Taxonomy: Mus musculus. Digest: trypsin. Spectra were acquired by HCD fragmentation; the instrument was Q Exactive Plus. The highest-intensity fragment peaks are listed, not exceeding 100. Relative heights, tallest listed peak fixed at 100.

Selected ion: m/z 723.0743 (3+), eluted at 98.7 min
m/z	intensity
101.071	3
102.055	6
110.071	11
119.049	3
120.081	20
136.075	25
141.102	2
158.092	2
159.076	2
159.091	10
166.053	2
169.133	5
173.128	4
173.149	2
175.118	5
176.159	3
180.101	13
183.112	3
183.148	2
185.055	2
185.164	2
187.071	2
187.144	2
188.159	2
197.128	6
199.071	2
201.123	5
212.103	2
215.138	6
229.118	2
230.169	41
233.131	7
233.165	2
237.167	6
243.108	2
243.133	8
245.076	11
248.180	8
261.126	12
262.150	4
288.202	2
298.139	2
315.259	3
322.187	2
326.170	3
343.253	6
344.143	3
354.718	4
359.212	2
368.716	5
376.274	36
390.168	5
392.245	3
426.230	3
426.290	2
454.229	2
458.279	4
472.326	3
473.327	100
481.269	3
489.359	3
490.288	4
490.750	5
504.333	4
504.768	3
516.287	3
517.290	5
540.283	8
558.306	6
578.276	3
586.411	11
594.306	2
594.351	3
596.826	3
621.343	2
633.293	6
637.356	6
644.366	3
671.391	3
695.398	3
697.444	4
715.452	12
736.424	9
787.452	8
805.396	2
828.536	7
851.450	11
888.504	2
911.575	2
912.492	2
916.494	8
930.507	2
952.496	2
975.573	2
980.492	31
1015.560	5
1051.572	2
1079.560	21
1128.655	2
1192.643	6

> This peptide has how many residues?
It contains 14 residues.

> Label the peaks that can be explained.
376.274 [y1], 473.327 [y2], 237.167 [y2(2+)], 586.411 [y3], 715.452 [y4], 828.536 [y5], 975.573 [y6], 343.253 [b1], 490.288 [b2], 637.356 [b3], 736.424 [b4], 851.450 [b5], 980.492 [b6], 1079.560 [b7], 1192.643 [b8], 697.444 [y4-18], 911.575 [y6-64], 426.290 [b2-64], 787.452 [b5-64], 916.494 [b6-64], 1015.560 [b7-64], 315.259 [a1], 952.496 [a6], 1051.572 [a7], 201.123 [int(EV-28)], 215.138 [int(IE-28)], 229.118 [int(EV)], 233.131 [int(LM(ox)-28)], 243.133 [int(IE)], 245.076 [int(DE)], 261.126 [int(LM(ox))], 344.143 [int(VDE)], 390.168 [int(M(ox)IE)], 102.055 [immonium E], 120.081 [immonium F], 230.169 [tag ion]

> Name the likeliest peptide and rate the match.
(tmt)-IM(ox)FVDEVLM(ox)IELPK(tmt) (confidence 99%)

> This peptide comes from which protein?
E3 ubiquitin-protein ligase UHRF1 (Uhrf1, Q8VDF2), residues 268 to 281.

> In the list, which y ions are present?
y1, y2, y3, y4, y5 and y6.